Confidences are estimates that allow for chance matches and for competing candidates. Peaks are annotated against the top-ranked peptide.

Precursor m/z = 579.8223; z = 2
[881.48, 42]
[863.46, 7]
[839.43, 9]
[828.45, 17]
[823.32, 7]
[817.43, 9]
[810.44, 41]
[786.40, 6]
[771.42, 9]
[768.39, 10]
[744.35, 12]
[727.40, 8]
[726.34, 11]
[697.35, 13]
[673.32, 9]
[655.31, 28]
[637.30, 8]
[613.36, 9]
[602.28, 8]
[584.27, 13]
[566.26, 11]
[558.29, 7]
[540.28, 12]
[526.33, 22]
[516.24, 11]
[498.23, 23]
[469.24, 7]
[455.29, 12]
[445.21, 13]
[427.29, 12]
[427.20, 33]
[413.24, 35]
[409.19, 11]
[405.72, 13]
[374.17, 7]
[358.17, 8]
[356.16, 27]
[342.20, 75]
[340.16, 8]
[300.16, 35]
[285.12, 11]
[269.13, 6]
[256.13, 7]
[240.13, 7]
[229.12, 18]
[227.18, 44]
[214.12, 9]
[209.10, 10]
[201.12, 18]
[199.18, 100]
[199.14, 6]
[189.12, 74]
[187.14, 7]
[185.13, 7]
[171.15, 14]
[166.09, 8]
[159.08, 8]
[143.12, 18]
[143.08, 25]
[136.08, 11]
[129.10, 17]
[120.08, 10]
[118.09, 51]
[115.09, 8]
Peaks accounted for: 118.09 = y1; 189.12 = y2; 227.18 = b2; 342.20 = b3; 455.29 = b4; 526.33 = b5; 613.36 = b6; 727.40 = b8; 828.45 = b9; 810.44 = b9-H2O; 881.48 = b10-H2O; 199.18 = a2; 427.29 = a4; 115.09 = int. AA-CO; 143.08 = int. AA; 159.08 = int. AS; 185.13 = int. LA; 201.12 = int. ID-CO; 214.12 = int. AAA; 229.12 = int. ID; 300.16 = int. DLA; 413.24 = int. IDLA
Ranked matches:
1. LIDLASGGTAAAV, probability 99%
Formula: C50H87N13O18; Theoretical neutral mass: 1157.6292 Da; Mass error: +0.7 ppm; Bond coverage: 9 of 12; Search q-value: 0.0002; Precursor neutral mass: 1157.630 Da; Order not fixed by the main ion series: none

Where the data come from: Biological source: Caenorhabditis elegans. Experimental condition: strain: syp-4::ha(ie29); gfp::cosa-1(meIs8); genotype: HA-tagged SYP-4, GFP-tagged COSA-1; material: meiotic nuclei from germline; time: young adult (48 hours after L1); medium: peptone-enriched nematode growth medium with E. coli OP50; treatment: bait: anti-HA antibody (SYP-4::HA); extract: anti-HA immunoprecipitation, in-gel digestion. Protease used: chymotrypsin.